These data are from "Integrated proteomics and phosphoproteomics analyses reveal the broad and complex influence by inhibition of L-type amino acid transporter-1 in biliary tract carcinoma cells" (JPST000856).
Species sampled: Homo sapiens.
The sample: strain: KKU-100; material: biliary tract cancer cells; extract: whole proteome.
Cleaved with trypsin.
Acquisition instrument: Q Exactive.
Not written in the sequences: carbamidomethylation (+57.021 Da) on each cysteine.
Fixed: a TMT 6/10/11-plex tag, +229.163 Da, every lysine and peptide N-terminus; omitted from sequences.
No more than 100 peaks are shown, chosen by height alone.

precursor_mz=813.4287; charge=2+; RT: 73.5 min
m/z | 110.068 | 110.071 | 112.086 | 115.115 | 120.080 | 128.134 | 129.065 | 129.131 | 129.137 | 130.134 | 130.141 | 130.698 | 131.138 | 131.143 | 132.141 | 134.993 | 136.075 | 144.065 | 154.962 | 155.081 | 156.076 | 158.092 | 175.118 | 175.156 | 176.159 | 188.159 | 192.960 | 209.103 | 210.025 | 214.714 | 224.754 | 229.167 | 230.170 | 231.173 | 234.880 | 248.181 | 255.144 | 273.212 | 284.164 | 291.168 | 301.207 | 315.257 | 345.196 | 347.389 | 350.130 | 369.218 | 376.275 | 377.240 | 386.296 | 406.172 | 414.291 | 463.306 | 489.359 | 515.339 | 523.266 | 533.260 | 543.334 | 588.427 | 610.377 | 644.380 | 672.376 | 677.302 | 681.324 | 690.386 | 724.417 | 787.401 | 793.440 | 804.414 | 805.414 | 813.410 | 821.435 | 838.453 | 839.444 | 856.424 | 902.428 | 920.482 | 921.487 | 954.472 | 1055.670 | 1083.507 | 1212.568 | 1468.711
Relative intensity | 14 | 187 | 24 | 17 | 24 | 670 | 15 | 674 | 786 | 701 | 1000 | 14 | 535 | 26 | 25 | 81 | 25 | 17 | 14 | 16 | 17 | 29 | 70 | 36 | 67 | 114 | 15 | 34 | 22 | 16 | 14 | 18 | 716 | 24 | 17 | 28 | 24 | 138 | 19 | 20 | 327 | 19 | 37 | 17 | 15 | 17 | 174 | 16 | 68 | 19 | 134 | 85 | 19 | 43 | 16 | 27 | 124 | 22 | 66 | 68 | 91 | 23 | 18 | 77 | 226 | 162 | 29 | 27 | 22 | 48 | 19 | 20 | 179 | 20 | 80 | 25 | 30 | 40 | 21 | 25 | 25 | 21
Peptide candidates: {"AIEEN[Deamidated]N[Deamidated]NFSK": "moderate, 65%", "ALEEN[Deamidated]N[Deamidated]NFSK": "very low, 35%"}
The I/L forms fit the peaks equally well.
Precursor neutral mass: 1624.843 Da
Ion assignments for the leading candidate: 376.275 [y(1)], 463.306 [y(2)], 610.377 [y(3)], 724.417 [y(4)], 839.444 [y(5)], 954.472 [y(6)], 1083.507 [y(7)], 301.207 [b(1)], 414.291 [b(2)], 543.334 [b(3)], 672.376 [b(4)], 787.401 [b(5)], 902.428 [b(6)], 821.435 [y(5)-H2O], 533.260 [y(7)-H2O^2], 273.212 [a(1)], 386.296 [a(2)], 515.339 [a(3)], 644.380 [a(4)], 804.414 [precursor-H2O^2], 120.080 [imm(F)], 230.170 [tag ion], 128.134 [tag reporter], 129.131 [tag reporter], 129.137 [tag reporter], 130.134 [tag reporter], 130.141 [tag reporter], 131.138 [tag reporter], 131.143 [tag reporter], 132.141 [tag reporter+i], 231.173 [tag ion+i]